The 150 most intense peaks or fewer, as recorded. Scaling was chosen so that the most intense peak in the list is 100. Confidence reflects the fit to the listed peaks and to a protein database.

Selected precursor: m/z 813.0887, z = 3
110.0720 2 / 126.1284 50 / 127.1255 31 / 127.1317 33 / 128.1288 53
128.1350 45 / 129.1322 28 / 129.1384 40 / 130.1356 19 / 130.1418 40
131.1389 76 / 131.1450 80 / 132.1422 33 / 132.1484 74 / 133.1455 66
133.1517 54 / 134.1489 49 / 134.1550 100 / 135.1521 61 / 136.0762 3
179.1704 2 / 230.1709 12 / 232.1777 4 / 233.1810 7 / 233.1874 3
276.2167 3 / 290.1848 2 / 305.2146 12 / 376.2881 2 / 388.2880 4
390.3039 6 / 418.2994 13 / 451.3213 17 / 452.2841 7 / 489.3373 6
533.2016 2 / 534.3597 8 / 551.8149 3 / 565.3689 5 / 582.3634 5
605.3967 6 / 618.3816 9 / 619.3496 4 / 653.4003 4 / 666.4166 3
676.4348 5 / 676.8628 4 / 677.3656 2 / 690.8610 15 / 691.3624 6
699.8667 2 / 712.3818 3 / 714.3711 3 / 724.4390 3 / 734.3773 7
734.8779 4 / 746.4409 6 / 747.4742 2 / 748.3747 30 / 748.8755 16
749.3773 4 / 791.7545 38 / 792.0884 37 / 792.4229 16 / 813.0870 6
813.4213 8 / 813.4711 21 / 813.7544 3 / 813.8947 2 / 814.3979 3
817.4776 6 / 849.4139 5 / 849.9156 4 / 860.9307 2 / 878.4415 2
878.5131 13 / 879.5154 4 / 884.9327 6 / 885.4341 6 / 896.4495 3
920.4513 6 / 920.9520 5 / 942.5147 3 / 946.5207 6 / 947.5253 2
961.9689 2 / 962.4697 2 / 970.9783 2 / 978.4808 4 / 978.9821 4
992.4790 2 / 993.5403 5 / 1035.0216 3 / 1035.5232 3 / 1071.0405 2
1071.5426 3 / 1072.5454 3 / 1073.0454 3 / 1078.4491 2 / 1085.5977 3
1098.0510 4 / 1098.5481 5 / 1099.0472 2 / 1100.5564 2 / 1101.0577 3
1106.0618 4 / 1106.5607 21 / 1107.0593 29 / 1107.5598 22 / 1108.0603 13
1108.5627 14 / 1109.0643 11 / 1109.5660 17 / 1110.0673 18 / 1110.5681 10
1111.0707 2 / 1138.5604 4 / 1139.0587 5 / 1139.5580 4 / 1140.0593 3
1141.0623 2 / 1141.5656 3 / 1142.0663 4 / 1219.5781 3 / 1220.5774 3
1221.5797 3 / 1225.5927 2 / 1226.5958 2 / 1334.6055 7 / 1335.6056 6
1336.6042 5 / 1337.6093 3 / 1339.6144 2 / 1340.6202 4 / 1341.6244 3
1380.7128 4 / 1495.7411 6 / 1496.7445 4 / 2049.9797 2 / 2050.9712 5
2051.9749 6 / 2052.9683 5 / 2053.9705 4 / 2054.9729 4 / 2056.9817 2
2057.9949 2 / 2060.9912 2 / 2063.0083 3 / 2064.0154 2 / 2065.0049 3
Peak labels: 134.16 tag reporter, 131.15 tag reporter, 131.14 tag reporter, 132.15 tag reporter, 133.15 tag reporter, 135.15 tag reporter, 133.15 tag reporter, 128.13 tag reporter, 126.13 tag reporter, 134.15 tag reporter, 128.14 tag reporter, 129.14 tag reporter, 130.14 tag reporter, 791.75 p-CH4SO 3+, 792.09 p-CH4SO 3+ M+1, 127.13 tag reporter, 132.14 tag reporter, 127.13 tag reporter, 748.37 b10 2+, 129.13 tag reporter, 130.14 tag reporter, 1109.57 y8-CH4SO M+1, 451.32 y1, 792.42 p-CH4SO 3+ M+2, 748.88 b10 2+ M+1, 690.86 b9 2+, 1108.56 y8-CH4SO, 878.51 y6-CH4SO, 418.30 b1, 305.21 intact tag, 1110.57 y8-CH4SO M+2, 618.38 b3, 534.36 y2-CH4SO, 813.42 p 3+ M+1, 691.36 b9 2+ M+1, 813.09 p 3+, 746.44 b4, 489.34 b2, 920.45 b14 2+, 605.40 y3-CH4SO, 946.52 b6, 1495.74 b10, 390.30 a1, 817.48 b5, 884.93 b13 2+, 885.43 b13 2+ M+1, 849.41 b12 2+, 920.95 b14 2+ M+1, 993.54 y7-CH4SO, 676.43 y4-CH4SO, 849.92 b12 2+ M+1, 879.52 y6-CH4SO M+1, 749.38 b10 2+ M+2, 1496.74 b10 M+1, 1380.71 b9, 551.81 b7 2+, 942.51 y6, 813.75 p 3+ M+2, 1085.60 b7-NH3, 136.08 immonium Y, 747.47 y5-CH4SO, 947.53 b6 M+1
Hits:
1. (+304.21)-LAEQAERYDDMAAAM(+15.99)K(+304.21) | strong
2. (+304.21)-LAEQAERYDDMASAMK(+304.21) | very weak
Elemental formula: C91[13C]14H171N23[15N]4O34S2
Monoisotopic mass: 2436.2274 Da
Precursor mass error: +6.9 ppm
Matched intensity: 76%
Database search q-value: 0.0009
Neutral mass: 2436.244 Da
Residues whose order the peaks leave open: Y8-D9, M11-A12

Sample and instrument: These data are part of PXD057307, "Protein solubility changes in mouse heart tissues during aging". Sampled organism(s): Mus musculus. The sample: material: heart tissue; fraction: 31. For digestion, trypsin was used. Mass spectrometer Q Exactive HF, fragmentation HCD.